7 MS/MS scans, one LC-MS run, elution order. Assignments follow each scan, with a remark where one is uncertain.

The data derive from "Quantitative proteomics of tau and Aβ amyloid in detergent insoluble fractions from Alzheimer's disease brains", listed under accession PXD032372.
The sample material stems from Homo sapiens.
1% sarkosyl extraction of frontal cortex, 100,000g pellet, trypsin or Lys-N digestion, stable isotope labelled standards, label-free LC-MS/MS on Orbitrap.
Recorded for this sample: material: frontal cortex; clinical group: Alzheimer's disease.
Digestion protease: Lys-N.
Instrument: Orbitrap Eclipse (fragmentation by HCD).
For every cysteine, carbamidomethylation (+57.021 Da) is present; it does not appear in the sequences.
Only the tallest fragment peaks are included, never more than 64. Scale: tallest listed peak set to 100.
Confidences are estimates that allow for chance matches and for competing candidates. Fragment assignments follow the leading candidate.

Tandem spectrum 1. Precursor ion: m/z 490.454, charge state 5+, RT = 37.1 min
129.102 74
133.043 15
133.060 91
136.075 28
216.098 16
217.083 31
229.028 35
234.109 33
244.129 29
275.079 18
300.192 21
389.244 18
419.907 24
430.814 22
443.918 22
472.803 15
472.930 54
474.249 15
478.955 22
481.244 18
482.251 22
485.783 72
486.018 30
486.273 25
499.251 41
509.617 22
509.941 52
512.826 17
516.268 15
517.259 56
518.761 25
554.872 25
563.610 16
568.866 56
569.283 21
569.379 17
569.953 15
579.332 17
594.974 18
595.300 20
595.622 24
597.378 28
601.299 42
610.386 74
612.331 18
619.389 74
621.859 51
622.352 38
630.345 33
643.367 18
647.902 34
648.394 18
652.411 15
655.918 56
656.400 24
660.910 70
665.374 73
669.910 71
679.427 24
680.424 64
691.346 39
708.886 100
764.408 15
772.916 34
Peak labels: imm. C(cam) 133.043, b2 244.129, y12 3+ 443.918, y13 3+ 472.930, y8 2+ 485.783, b5-H2O 499.251, b5 517.259, b6-H2O 612.331, y11 2+ 621.859, b6 630.345, y12 2+ 665.374, y13 2+ 708.886, y14-NH3 2+ 764.408, y14 2+ 772.916
Top candidate: KDTATLNCQSSGSKPAARLTWR
ID confidence: 0.90
Alternative assignments: -
PTMs: only the fixed ones; Elemental formula: C102H170N34O34S

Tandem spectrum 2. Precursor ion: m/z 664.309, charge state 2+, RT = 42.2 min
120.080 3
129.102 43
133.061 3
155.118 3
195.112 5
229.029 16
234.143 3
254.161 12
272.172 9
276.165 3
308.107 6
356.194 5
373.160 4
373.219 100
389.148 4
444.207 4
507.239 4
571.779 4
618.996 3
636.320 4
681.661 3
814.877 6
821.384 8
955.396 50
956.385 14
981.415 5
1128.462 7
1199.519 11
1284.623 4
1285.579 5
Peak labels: imm. F 120.080, int. PR 254.161, y2 276.165, int. FC 308.107, y3-NH3 356.194, y3 373.219, b4 507.239, y7 821.384, b8 955.396, y8 981.415, y9 1128.462, y10 1199.519
Top candidate: KAFCGFEDPRT
ID confidence: 0.99
Alternative assignments: -
PTMs: only the fixed ones; Elemental formula: C58H86N16O18S

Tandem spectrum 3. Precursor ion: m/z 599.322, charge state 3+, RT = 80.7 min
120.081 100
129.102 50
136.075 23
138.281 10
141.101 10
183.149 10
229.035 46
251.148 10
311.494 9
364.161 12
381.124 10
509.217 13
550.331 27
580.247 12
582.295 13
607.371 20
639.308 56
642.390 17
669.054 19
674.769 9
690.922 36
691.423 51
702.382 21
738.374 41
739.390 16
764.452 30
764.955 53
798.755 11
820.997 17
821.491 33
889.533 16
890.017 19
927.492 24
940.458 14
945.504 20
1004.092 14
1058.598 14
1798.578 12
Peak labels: imm. F 120.081, y1-H2O 129.102, imm. Y 136.075, y5 582.295, y6 639.308, b6 702.382, y7 738.374, b9-H2O 927.492, b9 945.504, b10 1058.598
Top candidate: KTFPLDVGSIVGYSGQK
ID confidence: 0.90
Alternative assignments: -
PTMs: none; Elemental formula: C82H130N20O25

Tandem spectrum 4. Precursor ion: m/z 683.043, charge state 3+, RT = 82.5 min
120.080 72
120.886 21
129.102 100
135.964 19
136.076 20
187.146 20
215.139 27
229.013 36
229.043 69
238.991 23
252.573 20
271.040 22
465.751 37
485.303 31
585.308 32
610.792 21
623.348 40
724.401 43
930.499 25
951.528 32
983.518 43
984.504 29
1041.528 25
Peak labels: imm. F 120.080, y5 623.348, y6 724.401, y8 951.528, b11 983.518
Top candidate: KSVVAPATDGGLNLTSTFLR
ID confidence: 0.90
Alternative assignments: -
PTMs: none; Elemental formula: C90H151N25O29

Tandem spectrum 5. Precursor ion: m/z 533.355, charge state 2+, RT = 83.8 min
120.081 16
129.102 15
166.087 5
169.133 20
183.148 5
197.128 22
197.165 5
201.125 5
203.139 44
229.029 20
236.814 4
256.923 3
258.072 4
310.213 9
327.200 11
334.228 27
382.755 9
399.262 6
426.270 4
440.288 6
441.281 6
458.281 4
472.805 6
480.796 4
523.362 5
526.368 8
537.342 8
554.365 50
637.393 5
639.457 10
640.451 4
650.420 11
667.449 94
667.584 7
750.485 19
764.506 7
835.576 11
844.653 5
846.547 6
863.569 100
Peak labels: int. PV-CO 169.133, int. PV 197.128, y2 203.139, b3-NH3 310.213, int. VNI 327.200, b6 2+ 334.228, b7 2+ 382.755, y4 399.262, int. VVNI 426.270, int. VNII 440.288, b4 441.281, a5 526.368, b5-NH3 537.342, b5 554.365, a6 639.457, b6-NH3 650.420, b6 667.449, b7 764.506, a8 835.576, b8-NH3 846.547, b8 863.569
Top candidate: KVVNIIPVIA
ID confidence: 0.99
Alternative assignments: -
PTMs: none; Elemental formula: C51H92N12O12

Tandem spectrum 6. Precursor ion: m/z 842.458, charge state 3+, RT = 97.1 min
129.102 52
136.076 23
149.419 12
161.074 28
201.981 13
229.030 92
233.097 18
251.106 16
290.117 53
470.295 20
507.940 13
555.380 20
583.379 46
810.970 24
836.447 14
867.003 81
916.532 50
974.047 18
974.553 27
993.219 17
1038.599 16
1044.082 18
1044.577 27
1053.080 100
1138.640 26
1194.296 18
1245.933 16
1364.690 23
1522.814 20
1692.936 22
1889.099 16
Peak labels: y2-H2O 233.097, y2 251.106, y3-H2O 290.117, b4 470.295, b5 583.379, precursor-H2O 3+ 836.447, b15 2+ 867.003, b16 2+ 916.532, b17 2+ 974.047, b17 2+ isotope 974.553, b19-H2O 2+ 1044.082, b19-H2O 2+ isotope 1044.577, b19 2+ 1053.080
Top candidate: KIDIIPNPQERTLTLVDTGIGMT
ID confidence: 0.90
Alternative assignments: -
PTMs: none; Elemental formula: C110H189N29O36S

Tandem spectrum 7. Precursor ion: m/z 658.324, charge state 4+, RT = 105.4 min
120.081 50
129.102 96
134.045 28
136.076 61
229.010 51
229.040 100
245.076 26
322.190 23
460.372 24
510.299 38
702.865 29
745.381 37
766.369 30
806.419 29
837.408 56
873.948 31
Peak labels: imm. F 120.081, y1 134.045, imm. Y 136.076, y2-H2O 245.076, b12 2+ 702.865, y6 766.369, y7 837.408
Top candidate: KIKSDYAQLLEDM(+15.99)QNAFRSLED
ID confidence: 0.60
Alternative assignments: something else, probability 0.40